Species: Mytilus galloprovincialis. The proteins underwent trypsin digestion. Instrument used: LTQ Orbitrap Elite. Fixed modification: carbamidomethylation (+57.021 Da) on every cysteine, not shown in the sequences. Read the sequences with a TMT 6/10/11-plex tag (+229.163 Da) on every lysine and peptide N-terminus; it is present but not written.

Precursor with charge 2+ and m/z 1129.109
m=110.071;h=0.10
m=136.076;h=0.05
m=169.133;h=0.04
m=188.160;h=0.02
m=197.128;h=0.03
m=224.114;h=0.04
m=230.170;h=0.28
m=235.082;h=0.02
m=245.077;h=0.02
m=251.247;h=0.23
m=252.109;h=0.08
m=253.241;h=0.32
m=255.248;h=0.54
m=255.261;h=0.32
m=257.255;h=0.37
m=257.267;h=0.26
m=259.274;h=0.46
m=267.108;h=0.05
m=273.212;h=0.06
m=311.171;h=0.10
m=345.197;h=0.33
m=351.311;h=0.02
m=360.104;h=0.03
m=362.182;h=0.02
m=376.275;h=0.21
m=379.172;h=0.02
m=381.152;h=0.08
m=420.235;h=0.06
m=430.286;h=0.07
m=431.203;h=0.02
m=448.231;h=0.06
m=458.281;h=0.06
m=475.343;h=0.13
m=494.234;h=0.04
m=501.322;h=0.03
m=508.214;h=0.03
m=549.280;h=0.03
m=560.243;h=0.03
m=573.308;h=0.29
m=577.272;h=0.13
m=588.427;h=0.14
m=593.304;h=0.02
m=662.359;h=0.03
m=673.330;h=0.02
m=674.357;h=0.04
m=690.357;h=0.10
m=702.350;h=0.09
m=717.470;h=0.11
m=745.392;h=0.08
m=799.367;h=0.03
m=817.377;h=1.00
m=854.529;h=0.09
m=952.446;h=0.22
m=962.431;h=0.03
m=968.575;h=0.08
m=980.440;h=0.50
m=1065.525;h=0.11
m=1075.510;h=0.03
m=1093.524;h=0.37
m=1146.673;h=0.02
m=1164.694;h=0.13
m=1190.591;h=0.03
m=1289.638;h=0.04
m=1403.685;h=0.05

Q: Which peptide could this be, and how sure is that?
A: DIDEDYLPVNHELVK
Certainty: firm, 99%

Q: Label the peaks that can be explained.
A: b5 817.377; b6 980.440; b7 1093.524; b1 345.197; b3 573.308; whole tag 230.170; a6 952.446; y1 376.275; y3 588.427; int. PVNHE 577.272; y2 475.343; y8 1164.694; a7 1065.525; y4 717.470; imm. H 110.071; int. PVNHEL 690.357; int. PVN 311.171; b4 702.350; y5 854.529; int. NHE 381.152; int. NH 252.109; y6 968.575; a2 430.286; b2 458.281; int. PVNH 448.231; imm. Y 136.076; int. HE 267.108; b10 1403.685; int. PV-28 169.133; a4 674.357; b9 1289.638; int. NH-28 224.114; int. NHEL 494.234; b7-18 1075.510; int. DED 360.104; int. PV 197.128; b6-18 962.431; b5-18 799.367; y8-18 1146.673; int. DE 245.077

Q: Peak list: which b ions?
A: b1, b2, b3, b4, b5, b6, b7, b9 and b10.

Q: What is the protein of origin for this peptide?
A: ZP domain-containing protein (MGAL_10B089244, A0A8B6GJD2), residues 158 to 172; the same sequence is also encoded elsewhere (other genes: 1).

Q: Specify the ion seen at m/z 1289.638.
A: The peak at m/z 1289.638 is b9: the first 9 residues (DIDEDYLPV), charge 1+.